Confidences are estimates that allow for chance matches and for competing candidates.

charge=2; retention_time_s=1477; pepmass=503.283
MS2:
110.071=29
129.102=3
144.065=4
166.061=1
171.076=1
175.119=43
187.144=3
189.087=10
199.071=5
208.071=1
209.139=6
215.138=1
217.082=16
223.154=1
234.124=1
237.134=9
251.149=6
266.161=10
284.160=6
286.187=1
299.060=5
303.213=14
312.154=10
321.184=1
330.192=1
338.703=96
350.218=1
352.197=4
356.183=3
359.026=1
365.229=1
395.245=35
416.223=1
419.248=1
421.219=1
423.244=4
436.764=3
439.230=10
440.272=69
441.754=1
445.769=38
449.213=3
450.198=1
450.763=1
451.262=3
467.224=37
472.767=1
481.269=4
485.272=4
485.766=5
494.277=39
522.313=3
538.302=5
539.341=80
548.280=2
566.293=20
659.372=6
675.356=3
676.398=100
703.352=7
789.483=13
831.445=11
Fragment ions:
imm(H) 110.071
y1 175.119
a2 189.087
b2-H2O 199.071
internal-HV-CO 209.139
b2 217.082
internal-LH-CO 223.154
internal-HV 237.134
internal-LH 251.149
internal-HK 266.161
y2-NH3 286.187
y2 303.213
b3-H2O 312.154
y5-NH3++ 330.192
y5++ 338.703
internal-LHV 350.218
internal-VHK 365.229
y6++ 395.245
b7++ 416.223
y3-NH3 423.244
a4 439.230
y3 440.272
b4-H2O 449.213
b4-NH3 450.198
b4 467.224
precursor-H2O++ 494.277
y4-NH3 522.313
a5 538.302
y4 539.341
b5-H2O 548.280
b5 566.293
y5-NH3 659.372
a6 675.356
y5 676.398
b6 703.352
y6 789.483
b7 831.445
Top hit: SQ[Deamidated]LHVHKR [firm, 99%]
Elemental formula: C43H72N16O12
Order taken from the database: S1-Q2

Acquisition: The biological material was derived from Homo sapiens. The proteins underwent trypsin digestion. Fragmentation: HCD.